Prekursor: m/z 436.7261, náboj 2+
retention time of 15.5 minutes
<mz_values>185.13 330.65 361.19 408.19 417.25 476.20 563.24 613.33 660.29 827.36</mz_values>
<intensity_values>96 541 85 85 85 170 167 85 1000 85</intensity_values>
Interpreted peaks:
ion	m/z
y6^2	330.65
y3	361.19
y5	563.24
y6	660.29
Candidate sequences:
#1 VLPSDEGR - fairly confident, 90%
Modifications: none; Theoretical neutral mass: 871.4399 Da; Matched intensity: 75%; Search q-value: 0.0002; Protein match: Butyrophilin-like protein 9 (Btnl9, Q8BJE2); Position in protein: 123-130

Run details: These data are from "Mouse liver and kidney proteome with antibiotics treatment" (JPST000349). Sample from Mus musculus. Experimental condition: material: kidney. The digestion used trypsin. Spectra were acquired on TripleTOF 5600.